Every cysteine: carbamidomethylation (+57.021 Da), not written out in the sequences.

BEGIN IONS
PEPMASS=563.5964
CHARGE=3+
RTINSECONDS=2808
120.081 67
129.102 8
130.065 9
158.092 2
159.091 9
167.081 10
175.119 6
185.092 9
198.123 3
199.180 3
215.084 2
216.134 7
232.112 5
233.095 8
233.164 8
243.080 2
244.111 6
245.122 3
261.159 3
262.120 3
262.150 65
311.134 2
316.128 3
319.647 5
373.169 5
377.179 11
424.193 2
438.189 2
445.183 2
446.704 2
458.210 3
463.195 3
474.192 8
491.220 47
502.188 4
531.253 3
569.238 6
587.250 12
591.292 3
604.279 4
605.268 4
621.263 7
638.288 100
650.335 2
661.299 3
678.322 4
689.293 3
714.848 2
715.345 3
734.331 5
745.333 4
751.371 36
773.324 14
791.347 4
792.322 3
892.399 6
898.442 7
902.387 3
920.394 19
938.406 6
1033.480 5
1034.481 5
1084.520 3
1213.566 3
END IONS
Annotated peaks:
m/z 638.288: y5
m/z 120.081: imm F
m/z 262.150: y2
m/z 491.220: y4
m/z 751.371: y6
m/z 920.394: b7-H2O
m/z 773.324: b6-H2O
m/z 587.250: b5-H2O
m/z 377.179: y3
m/z 159.091: imm W
m/z 233.164: int. FL-CO
m/z 474.192: y4-NH3
m/z 233.095: a2
m/z 621.263: y5-NH3
m/z 898.442: y7
m/z 216.134: int. SK
m/z 938.406: b7
m/z 175.119: y1
m/z 319.647: y5++
m/z 1034.481: b8-H2O isotope
m/z 1033.480: b8-H2O
m/z 1084.520: y8
m/z 245.122: y2-NH3
m/z 261.159: int. FL
m/z 463.195: int. EWF
m/z 715.345: y11++ isotope
m/z 316.128: int. EW
m/z 262.120: int. FN
m/z 591.292: int. KEWF
m/z 198.123: int. SK-H2O
m/z 1213.566: y9
m/z 458.210: b4-H2O
m/z 531.253: int. SKEW
m/z 158.092: y1-NH3
m/z 311.134: y5-NH3++
m/z 243.080: b2-H2O
m/z 714.848: y11++
Peptide candidates:
1. EMSKEWFLFNDSR (confidence 0.99)
Calculated monoisotopic mass: 1687.7664 Da
Share of listed intensity explained: 81%
Bonds covered: 10 of 12
Neutral mass: 1687.767 Da

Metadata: Species sampled: Homo sapiens. Proteins were proteolysed with trypsin. The peptide ions were fragmented by HCD.